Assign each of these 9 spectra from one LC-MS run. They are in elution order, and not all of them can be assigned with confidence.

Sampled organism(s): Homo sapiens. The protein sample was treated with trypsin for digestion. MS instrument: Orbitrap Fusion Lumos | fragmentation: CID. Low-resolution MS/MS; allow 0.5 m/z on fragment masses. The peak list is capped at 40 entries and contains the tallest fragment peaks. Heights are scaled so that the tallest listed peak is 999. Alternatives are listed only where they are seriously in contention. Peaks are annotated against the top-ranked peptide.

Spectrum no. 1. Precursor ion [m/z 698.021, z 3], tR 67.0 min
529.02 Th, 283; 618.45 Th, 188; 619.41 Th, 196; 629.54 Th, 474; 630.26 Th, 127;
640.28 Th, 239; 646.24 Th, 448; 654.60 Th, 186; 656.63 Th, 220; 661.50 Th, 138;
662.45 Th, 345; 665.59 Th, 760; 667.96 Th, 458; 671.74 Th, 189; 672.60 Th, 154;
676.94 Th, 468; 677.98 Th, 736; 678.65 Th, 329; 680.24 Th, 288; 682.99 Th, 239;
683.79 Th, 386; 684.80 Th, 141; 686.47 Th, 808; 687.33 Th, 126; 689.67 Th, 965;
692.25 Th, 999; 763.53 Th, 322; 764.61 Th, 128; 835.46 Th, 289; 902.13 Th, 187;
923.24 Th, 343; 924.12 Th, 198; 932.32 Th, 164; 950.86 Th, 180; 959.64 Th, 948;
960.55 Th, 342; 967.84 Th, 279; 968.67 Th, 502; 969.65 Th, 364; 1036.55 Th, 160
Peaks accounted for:
* 835.46 = y7
* 654.60 = y9²⁺ +K[+229.1629]D
* 629.54 = b7²⁺
* 959.64 = b13²⁺
* 692.25 = precursor-H2O³⁺
Possible peptides: {"[+229.1629]-YLAADK[+229.1629]DGNVTC[+57.0215]ER + a sodium ion in place of a proton (+21.982 Da) (site open)": "long shot"}

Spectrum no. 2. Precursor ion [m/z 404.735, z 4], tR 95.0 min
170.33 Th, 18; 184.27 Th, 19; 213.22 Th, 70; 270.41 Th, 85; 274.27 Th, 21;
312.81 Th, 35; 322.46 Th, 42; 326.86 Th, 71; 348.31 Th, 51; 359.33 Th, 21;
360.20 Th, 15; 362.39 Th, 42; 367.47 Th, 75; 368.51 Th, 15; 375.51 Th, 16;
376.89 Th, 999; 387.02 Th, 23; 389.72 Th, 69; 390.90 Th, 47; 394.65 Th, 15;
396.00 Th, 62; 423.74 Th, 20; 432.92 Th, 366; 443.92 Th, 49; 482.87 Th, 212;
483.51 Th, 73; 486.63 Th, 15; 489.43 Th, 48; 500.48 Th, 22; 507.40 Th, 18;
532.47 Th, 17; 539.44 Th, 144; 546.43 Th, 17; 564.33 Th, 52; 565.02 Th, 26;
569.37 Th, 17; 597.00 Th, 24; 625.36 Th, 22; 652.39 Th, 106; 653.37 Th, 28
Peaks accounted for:
* 489.43 = y2 +IK[+229.1629]
* 482.87 = y6²⁺
* 597.00 = y8²⁺ +DL
* 625.36 = y9²⁺ +G
* 367.47 = b1 +[+229.1629]-H
* 270.41 = b3²⁺ +GD
* 652.39 = b4 +L
* 443.92 = b6²⁺ +PD[+21.9819]
* 500.48 = b7²⁺ +I
* 359.33 = y1-NH3
* 539.44 = b3 or y7²⁺
* 368.51 = b1 isotope
* 653.37 = b4 isotope
Possible peptides: {"[+229.1629]-HGDLPDIQIK[+229.1629], carrying a sodium ion in place of a proton (+21.982 Da) at an undetermined site": "very likely"}

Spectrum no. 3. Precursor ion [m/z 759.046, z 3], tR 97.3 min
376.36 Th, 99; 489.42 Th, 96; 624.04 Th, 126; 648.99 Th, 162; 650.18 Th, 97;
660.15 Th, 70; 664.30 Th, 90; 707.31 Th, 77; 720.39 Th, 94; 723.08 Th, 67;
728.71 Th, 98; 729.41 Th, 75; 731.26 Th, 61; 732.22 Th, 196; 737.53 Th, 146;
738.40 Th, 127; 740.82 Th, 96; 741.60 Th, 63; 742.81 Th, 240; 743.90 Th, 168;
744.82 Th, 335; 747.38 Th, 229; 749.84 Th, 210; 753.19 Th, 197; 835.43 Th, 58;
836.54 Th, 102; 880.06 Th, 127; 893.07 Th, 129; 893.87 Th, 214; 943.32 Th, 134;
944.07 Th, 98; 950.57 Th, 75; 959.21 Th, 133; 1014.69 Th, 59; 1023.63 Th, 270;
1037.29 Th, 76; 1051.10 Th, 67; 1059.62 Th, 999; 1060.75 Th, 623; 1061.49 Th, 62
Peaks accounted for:
* 376.36 = y1 +K[+229.1629]
* 489.42 = y2 +I
* 648.99 = y10²⁺
* 836.54 = y13²⁺ +C[+57.0215]SQ
* 893.07 = y14²⁺ +L
* 943.32 = y15²⁺ +T
* 893.87 = b14²⁺
* 950.57 = b15²⁺ +I
* 1059.62 = b7-NH3
* 729.41 = b12-H2O²⁺
* 753.19 = precursor-H2O³⁺
* 1060.75 = b7-NH3 isotope
Possible peptides: {"[+229.1629]-C[+57.0215]TLC[+57.0215]SQPGATIGC[+57.0215]EIK[+229.1629] and a sodium ion in place of a proton (+21.982 Da), position not fixed by the fragments": "toss-up"}

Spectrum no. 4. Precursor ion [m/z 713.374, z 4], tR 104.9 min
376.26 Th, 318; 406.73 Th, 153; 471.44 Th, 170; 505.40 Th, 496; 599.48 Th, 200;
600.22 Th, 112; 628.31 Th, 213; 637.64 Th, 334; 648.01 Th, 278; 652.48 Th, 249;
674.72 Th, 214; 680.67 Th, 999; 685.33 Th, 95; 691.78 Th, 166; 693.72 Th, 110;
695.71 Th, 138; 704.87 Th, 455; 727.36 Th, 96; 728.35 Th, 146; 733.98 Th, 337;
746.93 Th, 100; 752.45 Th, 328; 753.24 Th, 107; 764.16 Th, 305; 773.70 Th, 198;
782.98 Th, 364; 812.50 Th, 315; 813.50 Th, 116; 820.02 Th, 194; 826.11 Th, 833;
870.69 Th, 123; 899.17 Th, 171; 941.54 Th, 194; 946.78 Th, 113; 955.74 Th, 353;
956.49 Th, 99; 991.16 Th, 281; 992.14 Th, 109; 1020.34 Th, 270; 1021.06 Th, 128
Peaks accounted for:
* 376.26 = y1 +K[+229.1629]
* 505.40 = y2 +E
* 652.48 = y3 +F
* 812.50 = y4 +C[+57.0215]
* 406.73 = y4²⁺
* 941.54 = y5 +E
* 471.44 = y5²⁺
* 764.16 = y11²⁺
* 870.69 = b11²⁺
* 899.17 = b12²⁺ +G
* 955.74 = b13²⁺ +L
* 637.64 = b13³⁺
* 1020.34 = b14²⁺ +E
* 680.67 = b14³⁺
* 733.98 = b15³⁺ +C[+57.0215]
* 782.98 = b16³⁺ +F
* 826.11 = b17³⁺ +E
* 946.78 = b13-H2O²⁺
Possible peptides: {"[+229.1629]-K[+229.1629]HDIMIQEN[+0.9840]GNGLEC[+57.0215]FEK[+229.1629]": "likely", "[+229.1629]-K[+229.1629]HDIMIQENGN[+0.9840]GLEC[+57.0215]FEK[+229.1629]": "long shot"}
The peaks do not settle the modification site.

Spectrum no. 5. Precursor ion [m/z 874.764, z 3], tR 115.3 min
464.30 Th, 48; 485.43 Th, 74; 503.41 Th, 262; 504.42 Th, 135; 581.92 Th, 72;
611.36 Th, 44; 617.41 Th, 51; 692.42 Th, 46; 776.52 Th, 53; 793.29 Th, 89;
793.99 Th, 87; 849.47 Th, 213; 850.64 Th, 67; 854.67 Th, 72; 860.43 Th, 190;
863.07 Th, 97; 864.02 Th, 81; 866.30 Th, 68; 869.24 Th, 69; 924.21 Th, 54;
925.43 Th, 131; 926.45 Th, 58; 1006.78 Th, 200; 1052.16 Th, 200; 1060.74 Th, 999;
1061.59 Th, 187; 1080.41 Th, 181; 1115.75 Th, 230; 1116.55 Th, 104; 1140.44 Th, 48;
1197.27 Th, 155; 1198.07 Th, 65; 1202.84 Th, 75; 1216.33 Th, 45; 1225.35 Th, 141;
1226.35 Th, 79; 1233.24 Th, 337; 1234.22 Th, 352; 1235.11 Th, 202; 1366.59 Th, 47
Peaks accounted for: -
Possible peptides: not identified

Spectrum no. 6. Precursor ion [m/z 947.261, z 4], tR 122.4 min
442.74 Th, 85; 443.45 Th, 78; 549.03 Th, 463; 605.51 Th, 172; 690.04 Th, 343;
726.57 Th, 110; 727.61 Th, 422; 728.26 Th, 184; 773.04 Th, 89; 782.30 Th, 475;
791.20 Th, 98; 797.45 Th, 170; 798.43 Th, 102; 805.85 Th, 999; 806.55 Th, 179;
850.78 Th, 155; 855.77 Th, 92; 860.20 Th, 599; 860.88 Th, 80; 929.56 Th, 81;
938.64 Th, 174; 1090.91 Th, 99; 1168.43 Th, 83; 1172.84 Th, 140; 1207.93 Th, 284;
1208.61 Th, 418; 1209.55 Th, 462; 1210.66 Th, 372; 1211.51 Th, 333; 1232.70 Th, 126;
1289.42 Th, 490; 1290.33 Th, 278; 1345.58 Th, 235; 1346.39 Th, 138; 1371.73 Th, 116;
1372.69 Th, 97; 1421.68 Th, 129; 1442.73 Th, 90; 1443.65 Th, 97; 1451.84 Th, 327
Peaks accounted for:
* 797.45 = y7
* 1208.61 = y11
* 1371.73 = y12 +Y
* 1442.73 = y13 +A
* 860.20 = y15²⁺ +IY
* 1345.58 = y21²⁺
* 442.74 = b4²⁺
* 549.03 = b6²⁺ +PD
* 1209.55 = b7 +I
* 605.51 = b7²⁺
* 1451.84 = b9 +LE
* 726.57 = b9²⁺
* 791.20 = b10²⁺ +E
* 855.77 = b11²⁺ +E
* 1090.91 = b13²⁺ +K[+229.1629]I
* 1207.93 = b15²⁺ +YA
* 805.85 = b15³⁺
* 1289.42 = b16²⁺ +Y
* 727.61 = a3 or b13³⁺
* 798.43 = y7 isotope
* 1210.66 = b7 isotope
* 1372.69 = y12 isotope
* 1443.65 = y13 isotope
Possible peptides: {"[+229.1629]-AK[+229.1629]PEPDILEEEK[+229.1629]IYAYPSNITSETGFR picked at isotope +1": "very likely"}

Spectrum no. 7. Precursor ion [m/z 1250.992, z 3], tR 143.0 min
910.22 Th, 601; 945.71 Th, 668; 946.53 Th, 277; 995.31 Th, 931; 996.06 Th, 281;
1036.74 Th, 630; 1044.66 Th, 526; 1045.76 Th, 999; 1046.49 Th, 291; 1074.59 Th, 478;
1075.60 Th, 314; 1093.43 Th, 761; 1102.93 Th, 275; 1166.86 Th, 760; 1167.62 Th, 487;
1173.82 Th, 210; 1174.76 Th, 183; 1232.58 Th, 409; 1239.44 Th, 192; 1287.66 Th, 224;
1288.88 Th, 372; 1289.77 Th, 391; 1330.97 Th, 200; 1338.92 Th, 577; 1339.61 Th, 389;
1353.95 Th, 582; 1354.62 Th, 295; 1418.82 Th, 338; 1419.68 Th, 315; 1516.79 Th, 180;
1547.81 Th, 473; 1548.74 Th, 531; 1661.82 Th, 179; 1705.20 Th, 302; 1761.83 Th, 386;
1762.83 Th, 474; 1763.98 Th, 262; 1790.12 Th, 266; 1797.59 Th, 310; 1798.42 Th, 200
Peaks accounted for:
* 1044.66 = y9
* 1173.82 = y10 +E
* 1287.66 = y11 +N
* 1418.82 = y12 +M
* 1547.81 = y13 +E
* 1761.83 = y15 +TI
* 1338.92 = y21²⁺
* 1074.59 = b8
* 910.22 = b12²⁺
* 945.71 = b13²⁺ +A
* 995.31 = b14²⁺ +V
* 1045.76 = b15²⁺ +T
* 1166.86 = b17²⁺ +IE
* 1232.58 = b18²⁺ +M
* 1353.95 = b20²⁺ +NE
* 1036.74 = b15-H2O²⁺
* 1046.49 = a8
* 1075.60 = b8 isotope
* 1174.76 = y10 isotope
* 1419.68 = y12 isotope
* 1548.74 = y13 isotope
* 1762.83 = y15 isotope
Possible peptides: {"[+229.1629]-LSQTSNVDK[+229.1629]EEEAVTIEMNEPVQLTFALR picked at isotope +1": "toss-up", "[+229.1629]-LSQTSNVDK[+229.1629]EEEAVTIEMN[+0.9840]EPVQLTFALR": "long shot", "[+229.1629]-LSQTSN[+0.9840]VDK[+229.1629]EEEAVTIEMNEPVQLTFALR": "long shot"}

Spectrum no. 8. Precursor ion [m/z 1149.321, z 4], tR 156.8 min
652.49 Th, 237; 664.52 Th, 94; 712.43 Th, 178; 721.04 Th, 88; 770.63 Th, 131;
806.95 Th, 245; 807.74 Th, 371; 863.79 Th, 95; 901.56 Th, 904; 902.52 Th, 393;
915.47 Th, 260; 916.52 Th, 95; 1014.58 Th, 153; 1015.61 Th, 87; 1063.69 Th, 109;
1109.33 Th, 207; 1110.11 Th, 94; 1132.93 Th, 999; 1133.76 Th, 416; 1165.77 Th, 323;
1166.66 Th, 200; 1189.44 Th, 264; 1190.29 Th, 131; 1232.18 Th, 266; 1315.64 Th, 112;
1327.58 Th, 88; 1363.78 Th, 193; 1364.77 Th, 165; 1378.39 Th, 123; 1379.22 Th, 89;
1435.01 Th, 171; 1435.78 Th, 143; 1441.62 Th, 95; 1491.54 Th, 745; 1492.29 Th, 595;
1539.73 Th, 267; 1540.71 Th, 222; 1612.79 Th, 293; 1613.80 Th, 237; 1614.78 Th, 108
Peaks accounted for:
* 901.56 = y9
* 1014.58 = y10 +L
* 1315.64 = y12 +DW
* 1612.79 = y15 +PSL
* 806.95 = y15²⁺
* 1132.93 = y21²⁺
* 1189.44 = y22²⁺ +L
* 915.47 = b7
* 1327.58 = b11
* 664.52 = b11²⁺
* 721.04 = b12²⁺ +L
* 1539.73 = b13 +V
* 770.63 = b13²⁺
* 1165.77 = b19²⁺
* 1378.39 = b23²⁺
* 1435.01 = b24²⁺ +L
* 1491.54 = b25²⁺ +I
* 902.52 = y9 isotope
* 916.52 = b7 isotope
* 1015.61 = y10 isotope
* 1540.71 = b13 isotope
* 1613.80 = y15 isotope
Possible peptides: {"[+229.1629]-DEGPASEPDEALVDEC[+57.0215]C[+57.0215]LLPSQLLIPSLDWLPASDGLVSR picked at isotope +1": "very likely"}

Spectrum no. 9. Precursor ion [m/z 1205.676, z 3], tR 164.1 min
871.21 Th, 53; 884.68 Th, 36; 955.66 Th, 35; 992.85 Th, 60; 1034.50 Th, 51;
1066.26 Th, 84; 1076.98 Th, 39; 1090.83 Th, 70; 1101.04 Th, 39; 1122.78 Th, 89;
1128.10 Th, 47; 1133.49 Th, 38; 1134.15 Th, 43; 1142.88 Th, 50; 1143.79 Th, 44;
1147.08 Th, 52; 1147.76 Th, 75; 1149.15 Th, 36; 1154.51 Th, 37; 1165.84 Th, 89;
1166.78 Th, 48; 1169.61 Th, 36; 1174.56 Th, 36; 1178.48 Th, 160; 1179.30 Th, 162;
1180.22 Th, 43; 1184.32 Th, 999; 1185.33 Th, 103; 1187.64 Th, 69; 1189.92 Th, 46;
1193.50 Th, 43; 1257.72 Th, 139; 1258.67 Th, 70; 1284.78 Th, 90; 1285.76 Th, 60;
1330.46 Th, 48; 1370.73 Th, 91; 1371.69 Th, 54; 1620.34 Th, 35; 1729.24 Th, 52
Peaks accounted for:
* 884.68 = y5
* 955.66 = y6 +A
* 1257.72 = y10
* 1370.73 = y11 +I
* 1165.84 = y17²⁺
* 1169.61 = b8
* 1284.78 = b9 +D
* 992.85 = b13²⁺
* 1066.26 = b14²⁺ +M[+15.9949]
* 1122.78 = b15²⁺ +I
* 1179.30 = b16²⁺ +I
* 1330.46 = b20²⁺
* 1258.67 = y10 isotope
* 1285.76 = b9 isotope
* 1371.69 = y11 isotope
Possible peptides: {"[+229.1629]-IQLINNMLDK[+229.1629]VNEM[+15.9949]IIGGGMAFTFLK[+229.1629] picked at isotope +1": "very likely"}